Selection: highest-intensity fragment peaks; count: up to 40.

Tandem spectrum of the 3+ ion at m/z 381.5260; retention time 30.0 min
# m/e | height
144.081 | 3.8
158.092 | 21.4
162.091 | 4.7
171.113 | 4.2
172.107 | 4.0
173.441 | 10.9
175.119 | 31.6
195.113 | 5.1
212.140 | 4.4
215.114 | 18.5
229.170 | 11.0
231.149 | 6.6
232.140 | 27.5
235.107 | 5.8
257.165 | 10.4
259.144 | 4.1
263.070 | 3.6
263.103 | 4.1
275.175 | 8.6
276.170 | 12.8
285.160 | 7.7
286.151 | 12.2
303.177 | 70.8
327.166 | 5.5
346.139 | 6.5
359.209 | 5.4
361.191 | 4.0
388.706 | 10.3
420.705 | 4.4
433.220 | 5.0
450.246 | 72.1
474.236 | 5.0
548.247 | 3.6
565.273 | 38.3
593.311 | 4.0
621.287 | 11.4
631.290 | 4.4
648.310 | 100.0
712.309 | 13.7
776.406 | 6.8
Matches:
1. [+42.0106]-IFKM[+15.9949]DFAGR (strong)
PTMs: acetylation on the N-terminus and oxidation on M4
Calculated mass: 1141.5590 Da
Mass error: -2.5 ppm
Bonds covered: 6 of 8
From protein: Polyribonucleotide nucleotidyltransferase (pnp, Q18BI4)
Protein positions: 6-14
Organism: Clostridioides difficile
Measured neutral mass: 1141.556 Da
Fragment ions: y1 175.119 | y2 232.140 | y3 303.177 | y4 450.246 | y5 565.273 | y6 712.309 | b6++ 420.705 | y1-NH3 158.092 | y2-NH3 215.114 | y3-NH3 286.151 | y4-NH3 433.220 | y5-NH3 548.247 | y6-CH4SO 648.310 | y7-CH4SO 776.406 | b2-H2O 285.160 | a2 275.175 | int(DF-CO) 235.107 | int(M[+15.9949]D) 263.070 | int(DF) 263.103 | int(FK) 276.170

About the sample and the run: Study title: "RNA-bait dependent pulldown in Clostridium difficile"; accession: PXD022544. The material is from Clostridioides difficile 630. Conditions of this sample: strain: 630; material: cell lysate; extract: RNA-bait pull-down eluate (streptavidin beads). Proteins were subjected to digestion with trypsin. MS/MS on Orbitrap Fusion, fragmentation by HCD.